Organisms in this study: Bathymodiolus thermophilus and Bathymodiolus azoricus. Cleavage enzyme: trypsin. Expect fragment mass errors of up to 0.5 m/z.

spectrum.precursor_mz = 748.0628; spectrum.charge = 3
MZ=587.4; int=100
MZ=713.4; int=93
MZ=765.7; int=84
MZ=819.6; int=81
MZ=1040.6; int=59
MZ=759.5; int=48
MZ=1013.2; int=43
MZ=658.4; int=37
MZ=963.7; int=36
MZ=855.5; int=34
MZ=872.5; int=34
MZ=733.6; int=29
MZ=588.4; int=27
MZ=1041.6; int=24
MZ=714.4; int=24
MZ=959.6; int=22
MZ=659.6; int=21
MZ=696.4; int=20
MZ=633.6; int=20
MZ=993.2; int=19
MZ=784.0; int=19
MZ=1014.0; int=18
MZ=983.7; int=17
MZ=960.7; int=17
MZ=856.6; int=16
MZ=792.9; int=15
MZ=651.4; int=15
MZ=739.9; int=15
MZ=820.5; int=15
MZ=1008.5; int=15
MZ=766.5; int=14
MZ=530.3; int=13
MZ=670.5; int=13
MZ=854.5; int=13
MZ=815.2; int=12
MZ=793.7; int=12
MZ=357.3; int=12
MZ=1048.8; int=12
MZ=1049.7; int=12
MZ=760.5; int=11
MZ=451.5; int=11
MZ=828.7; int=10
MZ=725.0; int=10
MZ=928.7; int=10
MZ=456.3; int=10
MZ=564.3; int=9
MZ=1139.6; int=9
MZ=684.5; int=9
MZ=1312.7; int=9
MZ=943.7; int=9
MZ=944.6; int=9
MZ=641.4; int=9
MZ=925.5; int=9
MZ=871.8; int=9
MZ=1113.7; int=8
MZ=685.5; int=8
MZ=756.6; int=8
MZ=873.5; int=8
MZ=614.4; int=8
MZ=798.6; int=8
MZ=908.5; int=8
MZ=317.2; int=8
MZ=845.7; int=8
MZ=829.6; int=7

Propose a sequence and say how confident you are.
AWEINVPATDSVSITAGNVVAK
Match confidence: 0.99

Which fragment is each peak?
y3 = 317.2, y5 = 530.3, y6 = 587.4, y6 13C = 588.4, b5 = 614.4, b12-H2O++ = 633.6, y7-NH3 = 641.4, y7 = 658.4, y7 13C = 659.6, b6-NH3 = 696.4, b6 = 713.4, b6 13C = 714.4, b14-H2O++ = 733.6, y8 = 759.5, y8 13C = 760.5, y16++ = 765.7, b15-H2O++ = 784.0, b15++ = 792.9, y17++ = 815.2, b16-H2O++ = 819.6, b16++ = 828.7, y9-H2O = 854.5, y9-NH3 = 855.5, y9-NH3 13C = 856.6, y9 = 872.5, y9 13C = 873.5, y19++ = 928.7, y10 = 959.6, y10 13C = 960.7, b19++ = 963.7, y20++ = 993.2, b20++ = 1013.2, b21++ = 1048.8

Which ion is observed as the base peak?
mz=587.4; ion=y6; description=the last 6 residues (GNVVAK), charge 1+